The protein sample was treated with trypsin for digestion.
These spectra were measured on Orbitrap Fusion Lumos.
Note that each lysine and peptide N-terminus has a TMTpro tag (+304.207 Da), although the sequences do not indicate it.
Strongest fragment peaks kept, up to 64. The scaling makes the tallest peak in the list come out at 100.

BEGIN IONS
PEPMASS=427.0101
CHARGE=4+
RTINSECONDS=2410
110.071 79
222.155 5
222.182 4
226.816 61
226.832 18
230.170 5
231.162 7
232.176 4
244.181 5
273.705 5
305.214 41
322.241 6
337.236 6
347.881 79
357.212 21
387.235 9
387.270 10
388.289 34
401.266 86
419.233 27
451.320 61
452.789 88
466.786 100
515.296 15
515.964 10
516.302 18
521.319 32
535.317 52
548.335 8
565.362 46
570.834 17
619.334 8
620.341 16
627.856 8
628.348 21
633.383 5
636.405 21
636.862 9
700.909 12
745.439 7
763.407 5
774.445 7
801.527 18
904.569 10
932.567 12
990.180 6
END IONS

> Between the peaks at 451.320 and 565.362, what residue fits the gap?
The step is 114.042; asparagine (N) has residue mass 114.043 and matches it.

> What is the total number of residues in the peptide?
9 residues in total.

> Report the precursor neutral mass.
Applying (m/z − 1.00728) × 4 yields 1704.011 Da.

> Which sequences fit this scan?
RIVQMHANK (prob. 99%)

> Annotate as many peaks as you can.
451.320: y1+
565.362: y2+
636.405: y3+
387.235: y4++
231.162: b1++
337.236: b3++
801.527: b4+
401.266: b4++
932.567: b5+
466.786: b5++
535.317: b6++
357.212: b6+++
570.834: b7++
627.856: b8++
548.335: y2-NH3+
904.569: a5+
110.071: imm H
305.214: cleaved tag

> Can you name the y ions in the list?
y1, y2, y3 and y4.

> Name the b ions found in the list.
b1, b3, b4, b5, b6, b7 and b8.

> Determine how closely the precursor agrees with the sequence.
Computed m/z 427.0101, giving -0.1 ppm error.